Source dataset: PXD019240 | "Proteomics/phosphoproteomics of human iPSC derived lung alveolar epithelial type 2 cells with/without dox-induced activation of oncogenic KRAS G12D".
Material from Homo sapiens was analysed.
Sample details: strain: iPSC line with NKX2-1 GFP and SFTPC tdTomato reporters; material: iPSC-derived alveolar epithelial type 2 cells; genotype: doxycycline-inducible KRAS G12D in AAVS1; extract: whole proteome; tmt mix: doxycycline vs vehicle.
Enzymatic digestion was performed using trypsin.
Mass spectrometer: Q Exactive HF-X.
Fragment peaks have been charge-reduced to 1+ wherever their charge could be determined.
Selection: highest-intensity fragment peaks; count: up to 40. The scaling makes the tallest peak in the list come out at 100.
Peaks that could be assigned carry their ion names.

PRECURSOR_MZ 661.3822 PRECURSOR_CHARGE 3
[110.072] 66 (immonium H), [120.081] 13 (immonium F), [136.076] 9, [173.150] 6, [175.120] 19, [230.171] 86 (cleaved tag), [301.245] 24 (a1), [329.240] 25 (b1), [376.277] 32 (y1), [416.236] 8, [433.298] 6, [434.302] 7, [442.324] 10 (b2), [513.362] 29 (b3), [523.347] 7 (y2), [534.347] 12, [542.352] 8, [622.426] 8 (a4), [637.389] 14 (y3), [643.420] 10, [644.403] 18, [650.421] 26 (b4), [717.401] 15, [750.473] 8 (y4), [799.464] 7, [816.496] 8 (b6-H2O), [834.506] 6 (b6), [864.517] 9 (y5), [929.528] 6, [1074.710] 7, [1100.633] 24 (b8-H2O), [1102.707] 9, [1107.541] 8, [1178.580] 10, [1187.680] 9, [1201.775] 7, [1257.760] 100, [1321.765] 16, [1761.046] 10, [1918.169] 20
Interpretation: (tmt)-VIAHPSFHNINFK(tmt)
Confidence: 99%
Modifications: a TMT 6/10/11-plex tag on the N-terminus and a TMT 6/10/11-plex tag on K13
Chemical formula: C88[13C]8H146N22[15N]2O21
Bond coverage: 10 of 12
Taxon: Homo sapiens
Precursor neutral mass: 1981.125 Da
Order not fixed by the main ion series: P5-S6, F7-H8